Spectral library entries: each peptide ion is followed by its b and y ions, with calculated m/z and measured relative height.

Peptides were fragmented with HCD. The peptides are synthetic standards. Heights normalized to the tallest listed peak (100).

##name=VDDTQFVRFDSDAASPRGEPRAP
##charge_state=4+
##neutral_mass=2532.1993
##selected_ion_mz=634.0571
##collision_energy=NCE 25
peak	ProductMz	Int. [%]	Annotation
1	812.051	100	y22+++
2	773.709	88	y21+++
3	658.998	29	y18+++
4	215.103	23	b2
5	735.366	22	y20+++
6	701.684	21	y19+++
7	576.952	12	y16+++
8	187.108	12	y2
9	609.975	12	y17+++
10	554.797	9	y11++
11	806.719	9	b22+++
12	655.826	8	y13++
13	330.130	7	b3
14	440.262	5	y4
15	786.874	4	y15++
16	116.071	4	y1
17	519.278	3	y10++
18	713.339	3	y14++
19	431.177	3	b4
20	559.236	2	b5

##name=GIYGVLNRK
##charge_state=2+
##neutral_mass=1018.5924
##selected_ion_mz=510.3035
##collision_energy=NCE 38
peak	ProductMz	Int. [%]	Annotation
1	686.431	100	y6
2	849.494	69	y7
3	530.341	50	y4
4	629.409	22	y5
5	417.257	17	y3
6	425.251	15	y7++
7	171.113	12	b2
8	343.719	11	y6++
9	315.208	5	y5++
10	391.198	5	b4
11	303.214	4	y2
12	147.113	3	y1
13	334.176	3	b3
14	265.674	3	y4++
15	437.251	1	b8++

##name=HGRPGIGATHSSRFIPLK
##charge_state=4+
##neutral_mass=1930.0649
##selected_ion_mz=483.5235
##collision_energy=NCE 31
peak	ProductMz	Int. [%]	Annotation
1	525.615	100	b15+++
2	147.113	50	y1
3	557.966	39	b16+++
4	487.920	33	b14+++
5	787.919	21	b15++
6	595.660	18	b17+++
7	438.897	18	b13+++
8	598.676	15	y17+++
9	357.250	13	y3
10	424.230	9	b9++
11	731.377	8	b14++
12	373.706	5	b8++
13	260.197	4	y2
14	657.370	4	y12++
15	542.817	4	y9++
16	492.760	3	b10++
17	328.842	2	b10+++
18	338.188	2	b7++
19	593.341	2	y10++
20	947.567	2	y8
21	746.406	2	b8
22	476.277	2	y13+++
23	357.853	2	b11+++
24	438.582	1	y12+++
25	847.453	1	b9
26	176.098	1	b3++
27	309.677	1	b6++
28	395.896	1	y10+++
29	195.088	1	b2
30	351.189	1	b3